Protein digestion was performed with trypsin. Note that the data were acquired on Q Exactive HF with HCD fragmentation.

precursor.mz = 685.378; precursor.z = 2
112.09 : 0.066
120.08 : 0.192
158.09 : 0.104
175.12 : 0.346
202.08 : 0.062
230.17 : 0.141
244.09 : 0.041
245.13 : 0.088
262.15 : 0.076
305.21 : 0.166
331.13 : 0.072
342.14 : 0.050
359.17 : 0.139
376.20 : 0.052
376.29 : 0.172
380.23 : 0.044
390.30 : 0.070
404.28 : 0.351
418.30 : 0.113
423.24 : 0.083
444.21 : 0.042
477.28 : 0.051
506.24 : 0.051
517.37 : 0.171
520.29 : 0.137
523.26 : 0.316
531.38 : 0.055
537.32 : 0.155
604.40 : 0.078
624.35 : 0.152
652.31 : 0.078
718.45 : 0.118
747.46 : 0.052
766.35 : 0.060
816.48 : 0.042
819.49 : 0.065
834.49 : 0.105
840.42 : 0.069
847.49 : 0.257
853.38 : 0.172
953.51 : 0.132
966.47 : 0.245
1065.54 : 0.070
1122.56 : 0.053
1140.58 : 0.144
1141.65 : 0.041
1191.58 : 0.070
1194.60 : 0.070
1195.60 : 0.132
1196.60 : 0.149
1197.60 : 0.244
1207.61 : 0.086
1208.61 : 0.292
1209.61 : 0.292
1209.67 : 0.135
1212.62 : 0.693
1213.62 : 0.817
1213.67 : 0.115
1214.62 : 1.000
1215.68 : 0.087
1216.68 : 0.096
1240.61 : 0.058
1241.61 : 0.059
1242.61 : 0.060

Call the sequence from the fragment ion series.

The precursor has m/z 685.378 and charge 2+, which gives a neutral mass of 1368.741 Da.

The y ions, taken from the C-terminus, build up from water plus a proton (19.018):
y1 175.12: +156.10 = R
y2 262.15: +87.03 = S
y3 376.20: +114.05 = N
y4 523.26: +147.06 = F
y5 652.31: +129.05 = E
y6 766.35: +114.04 = N
y7 853.38: +87.03 = S
y8 966.47: +113.09 = L/I
Last y -> MH+ (whole peptide): 403.28 = V with the terminal +304.21

In the b series, reading runs from the N-terminus and begins at a proton (1.007):
b1 404.28: +403.27 = V with the terminal +304.21
b2 517.37: +113.09 = L/I
b3 604.40: +87.03 = S
b4 718.45: +114.05 = N
b5 847.49: +129.04 = E

Match = [+304.2071]-VISNEFNSR, mass (calc.) = 1368.732 Da. Telling L from I takes more than these masses.

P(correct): 0.99
Assignments:
mz,ion
175.12,y1
262.15,y2
376.20,y3
523.26,y4
652.31,y5
766.35,y6
853.38,y7
966.47,y8
404.28,b1
517.37,b2
604.40,b3
718.45,b4
847.49,b5
158.09,y1-NH3
245.13,y2-NH3
359.17,y3-NH3
506.24,y4-NH3
376.29,a1
819.49,a5
331.13,internal-SNE
444.21,internal-ISNE
112.09,immonium R-NH3
120.08,immonium F
305.21,cleaved tag
Further peaks fit a co-eluting peptide: [+304.2071]-ILSESPPPAR, 2+, precursor 685.90. Ions: b2 531.38, y5 537.32, y6 624.35, b4 747.46, b5 834.49, y8 840.42, y9 953.51